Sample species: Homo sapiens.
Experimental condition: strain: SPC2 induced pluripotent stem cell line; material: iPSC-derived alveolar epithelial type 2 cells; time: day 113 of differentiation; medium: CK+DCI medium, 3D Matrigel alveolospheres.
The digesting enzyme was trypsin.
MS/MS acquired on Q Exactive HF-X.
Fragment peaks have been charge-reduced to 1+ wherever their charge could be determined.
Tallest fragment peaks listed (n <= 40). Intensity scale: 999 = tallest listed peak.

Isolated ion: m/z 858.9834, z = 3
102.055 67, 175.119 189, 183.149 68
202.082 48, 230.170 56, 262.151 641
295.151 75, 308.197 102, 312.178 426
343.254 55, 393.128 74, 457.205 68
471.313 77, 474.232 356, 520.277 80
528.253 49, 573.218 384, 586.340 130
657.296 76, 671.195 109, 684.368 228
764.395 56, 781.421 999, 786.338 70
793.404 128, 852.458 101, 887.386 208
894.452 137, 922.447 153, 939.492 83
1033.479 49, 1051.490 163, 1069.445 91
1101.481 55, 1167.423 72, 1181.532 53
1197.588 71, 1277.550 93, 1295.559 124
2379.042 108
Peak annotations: 175.119 = y1, 312.178 = y2, 528.253 = y4, 657.296 = y5, 786.338 = y6, 887.386 = y7, 1101.481 = y9, 343.254 = b1, 471.313 = b2, 586.340 = b3, 295.151 = y2-NH3, 102.055 = imm(E), 230.170 = whole tag
Top candidate: [+229.1629]-LQDS[+79.9663]S[+79.9663]S[+79.9663]EEEDVTEETDHR (confidence 0.95)
Modifications: a TMT 6/10/11-plex tag on the N-terminus, phosphorylation on S4, phosphorylation on S5 and phosphorylation on S6
Intensity explained: 25%
Bonds covered: 10 of 17
Protein: Nucleolar protein 8 (NOL8, Q76FK4)
Residues: 1079-1096
Species: Homo sapiens
Observed mass: 2573.928 Da
Order taken from the database: S4-E9, D10-V11, T15-D16